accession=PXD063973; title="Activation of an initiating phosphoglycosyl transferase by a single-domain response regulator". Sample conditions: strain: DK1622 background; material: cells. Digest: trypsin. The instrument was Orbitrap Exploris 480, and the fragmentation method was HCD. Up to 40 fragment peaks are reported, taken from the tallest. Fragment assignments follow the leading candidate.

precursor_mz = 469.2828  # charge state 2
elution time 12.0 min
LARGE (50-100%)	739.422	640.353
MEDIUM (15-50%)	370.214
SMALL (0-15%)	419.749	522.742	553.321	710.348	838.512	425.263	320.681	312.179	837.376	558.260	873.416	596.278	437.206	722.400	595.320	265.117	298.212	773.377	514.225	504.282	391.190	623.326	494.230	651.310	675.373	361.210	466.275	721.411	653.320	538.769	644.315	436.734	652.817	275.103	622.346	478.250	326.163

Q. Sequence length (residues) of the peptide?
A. 8 residues in total.

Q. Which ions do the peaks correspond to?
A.
312.179	y_2
425.263	y_3
553.321	y_4
640.353	y_5
320.681	y_5++
739.422	y_6
370.214	y_6++
419.749	y_7++
298.212	b_3
622.346	y_5-H2O
623.326	y_5-NH3
721.411	y_6-H2O
722.400	y_6-NH3
361.210	y_6-H2O++

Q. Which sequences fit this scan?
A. VVVSQLHR - 0.99
Likely co-fragmented peptide: EYAGNYDEYKR (3+, m/z 469.88): y_3 466.275, y_4 595.320, y_5 710.348, y_6 873.416